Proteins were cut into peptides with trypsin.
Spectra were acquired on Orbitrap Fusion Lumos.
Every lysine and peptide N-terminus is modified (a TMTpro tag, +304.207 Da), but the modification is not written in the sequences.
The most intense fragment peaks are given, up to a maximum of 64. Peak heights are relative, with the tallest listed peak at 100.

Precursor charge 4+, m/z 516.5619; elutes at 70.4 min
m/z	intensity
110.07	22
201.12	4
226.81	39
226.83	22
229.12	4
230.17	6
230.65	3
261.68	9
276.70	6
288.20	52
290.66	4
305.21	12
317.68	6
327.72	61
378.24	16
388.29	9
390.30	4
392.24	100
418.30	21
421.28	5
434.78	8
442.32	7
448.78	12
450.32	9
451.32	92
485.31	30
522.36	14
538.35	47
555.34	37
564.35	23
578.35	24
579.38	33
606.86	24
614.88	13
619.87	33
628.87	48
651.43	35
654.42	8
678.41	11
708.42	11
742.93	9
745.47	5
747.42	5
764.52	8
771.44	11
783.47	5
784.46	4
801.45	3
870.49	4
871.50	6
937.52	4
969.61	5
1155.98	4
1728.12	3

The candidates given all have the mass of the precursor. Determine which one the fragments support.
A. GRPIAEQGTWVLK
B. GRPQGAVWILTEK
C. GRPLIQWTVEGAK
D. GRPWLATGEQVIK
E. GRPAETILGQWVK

Pick C, GRPLIQWTVEGAK. Series b and y, matched ions: 1 for A, 2 for B, 13 for C, 1 for D and 1 for E.

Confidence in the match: very high, 99%
Peaks accounted for:
m/z 261.68: y2(2+)
m/z 305.21: tag ion
m/z 421.28: b5(2+)
m/z 451.32: y1
m/z 485.31: b6(2+)
m/z 522.36: y2
m/z 578.35: b7(2+)
m/z 579.38: y3
m/z 619.87: b8-18(2+)
m/z 628.87: b8(2+)
m/z 678.41: b9(2+)
m/z 708.42: y4
m/z 742.93: b10(2+)
m/z 771.44: b11(2+)
m/z 969.61: b6
Probably mixed in: LVHEILSK (3+, m/z 516.33): y2 538.35, y3 651.43, b3 654.42, y4 764.52, b4 783.47